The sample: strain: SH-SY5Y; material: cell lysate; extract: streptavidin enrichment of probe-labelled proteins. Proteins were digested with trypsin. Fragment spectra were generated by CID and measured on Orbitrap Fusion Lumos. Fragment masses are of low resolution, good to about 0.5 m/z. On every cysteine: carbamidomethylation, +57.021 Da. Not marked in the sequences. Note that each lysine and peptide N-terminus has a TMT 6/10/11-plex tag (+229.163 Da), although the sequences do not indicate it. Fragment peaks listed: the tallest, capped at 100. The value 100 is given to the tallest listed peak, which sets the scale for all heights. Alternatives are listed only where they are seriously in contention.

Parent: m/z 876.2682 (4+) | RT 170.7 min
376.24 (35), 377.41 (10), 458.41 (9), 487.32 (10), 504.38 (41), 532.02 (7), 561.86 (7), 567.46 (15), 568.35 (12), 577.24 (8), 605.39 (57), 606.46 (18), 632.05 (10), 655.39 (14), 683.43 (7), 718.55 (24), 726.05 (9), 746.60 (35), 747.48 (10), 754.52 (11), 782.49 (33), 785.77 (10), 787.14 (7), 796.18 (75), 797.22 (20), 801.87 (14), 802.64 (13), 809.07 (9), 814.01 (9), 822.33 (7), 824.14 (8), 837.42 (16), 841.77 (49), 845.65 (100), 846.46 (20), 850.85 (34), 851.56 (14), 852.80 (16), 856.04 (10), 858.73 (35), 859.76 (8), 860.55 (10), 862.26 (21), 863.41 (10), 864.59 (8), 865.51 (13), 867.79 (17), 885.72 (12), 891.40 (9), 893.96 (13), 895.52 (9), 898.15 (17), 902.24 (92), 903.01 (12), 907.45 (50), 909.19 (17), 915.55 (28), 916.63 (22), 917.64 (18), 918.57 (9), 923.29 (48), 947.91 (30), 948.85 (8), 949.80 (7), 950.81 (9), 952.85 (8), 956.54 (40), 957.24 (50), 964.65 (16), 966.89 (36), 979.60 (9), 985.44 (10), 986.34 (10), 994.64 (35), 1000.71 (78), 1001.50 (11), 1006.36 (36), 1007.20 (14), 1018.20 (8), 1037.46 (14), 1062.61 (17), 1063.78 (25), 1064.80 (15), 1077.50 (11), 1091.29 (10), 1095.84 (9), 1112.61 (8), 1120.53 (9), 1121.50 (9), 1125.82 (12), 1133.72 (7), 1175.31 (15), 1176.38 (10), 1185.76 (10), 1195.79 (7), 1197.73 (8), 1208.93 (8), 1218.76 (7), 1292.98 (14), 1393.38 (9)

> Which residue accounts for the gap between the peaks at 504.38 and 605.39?
Gap of 101.01 observed, consistent with residue mass 101.05 for threonine (T).

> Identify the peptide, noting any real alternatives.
{"NPTLFIFAENDVVIPLKDVSLLTQK": "secure"}

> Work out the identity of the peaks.
  376.24 y1
  504.38 y2
  605.39 y3
  718.55 y4
  918.57 y6
  907.45 y12++
  956.54 y13++
  1006.36 y14++
  1063.78 y15++
  655.39 b4
  915.55 b6
  1062.61 b7
  532.02 b7++
  1133.72 b8
  796.18 b12++
  845.65 b13++
  902.24 b14++
  950.81 b15++
  1292.98 b19++
  487.32 y2-NH3
  787.14 b12-H2O++
  377.41 y1 isotope
  606.46 y3 isotope